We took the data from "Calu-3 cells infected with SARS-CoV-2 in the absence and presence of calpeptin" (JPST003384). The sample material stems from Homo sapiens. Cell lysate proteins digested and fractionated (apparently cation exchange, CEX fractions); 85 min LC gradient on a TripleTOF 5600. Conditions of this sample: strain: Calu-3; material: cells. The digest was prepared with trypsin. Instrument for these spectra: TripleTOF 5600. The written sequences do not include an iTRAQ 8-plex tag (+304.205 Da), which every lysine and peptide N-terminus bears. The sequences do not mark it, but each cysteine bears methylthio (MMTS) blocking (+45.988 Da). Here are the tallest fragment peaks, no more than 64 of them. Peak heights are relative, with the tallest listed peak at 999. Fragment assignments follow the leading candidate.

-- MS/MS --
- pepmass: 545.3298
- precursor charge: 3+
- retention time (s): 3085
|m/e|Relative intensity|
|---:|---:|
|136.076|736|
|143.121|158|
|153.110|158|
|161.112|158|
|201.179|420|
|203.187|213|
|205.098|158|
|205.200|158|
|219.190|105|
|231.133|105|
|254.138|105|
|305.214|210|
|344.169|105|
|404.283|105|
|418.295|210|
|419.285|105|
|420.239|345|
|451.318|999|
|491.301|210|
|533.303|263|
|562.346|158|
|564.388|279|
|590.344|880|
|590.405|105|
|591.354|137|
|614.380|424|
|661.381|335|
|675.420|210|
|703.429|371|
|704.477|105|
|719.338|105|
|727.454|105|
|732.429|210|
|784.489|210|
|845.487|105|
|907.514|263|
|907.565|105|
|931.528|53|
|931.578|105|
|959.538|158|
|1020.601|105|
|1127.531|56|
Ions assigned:
| m/z | ion |
|---|---|
| 451.318 | y1 |
| 614.380 | y2 |
| 784.489 | y4 |
| 420.239 | b1 |
| 590.344 | b3 |
| 703.429 | b4 |
| 907.514 | b6 |
| 1020.601 | b7 |
| 562.346 | a3 |
| 205.098 | internal-FG |
| 136.076 | Y immonium |
| 305.214 | intact tag |
First choice: DLGIFGLYK (firm)
Modified residues: only the fixed ones
Formula: C64[13C]14H124N16[15N]2O19
Theoretical neutral mass: 1632.9701 Da
Source protein: Electrogenic aspartate/glutamate antiporter SLC25A12, mitochondrial (SLC25A12, O75746)
Protein's organism: Homo sapiens
Stretches of unproven order: L2-G3